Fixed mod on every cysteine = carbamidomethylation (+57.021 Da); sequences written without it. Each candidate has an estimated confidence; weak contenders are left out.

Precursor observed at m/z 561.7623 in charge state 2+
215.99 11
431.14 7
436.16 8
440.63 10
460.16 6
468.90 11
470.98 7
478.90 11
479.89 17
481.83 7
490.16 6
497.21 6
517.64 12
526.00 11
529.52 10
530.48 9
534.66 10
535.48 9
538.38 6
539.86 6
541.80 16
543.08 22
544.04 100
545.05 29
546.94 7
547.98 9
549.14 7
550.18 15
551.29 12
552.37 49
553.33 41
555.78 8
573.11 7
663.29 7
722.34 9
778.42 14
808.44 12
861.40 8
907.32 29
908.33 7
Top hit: SQEDINFNR
Conf.: very strong
PTMs: none
Elemental formula: C46H71N15O18
Calculated mass: 1121.5102 Da
Error: -0.1 ppm
Share of listed intensity explained: 26%
Cleavages seen: 5 of 8
Order not fixed by the main ion series: S1-Q2, F7-R9
Annotated peaks: 436.16 y3 | 550.18 y4 | 663.29 y5 | 778.42 y6 | 907.32 y7 | 215.99 b2 | 460.16 b4 | 573.11 b5 | 552.37 p-H2O^2 | 908.33 y7 isotope

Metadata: Digestion was done with trypsin. Peptide fragmentation: CID. MS2 resolution: low (0.5 m/z tolerance).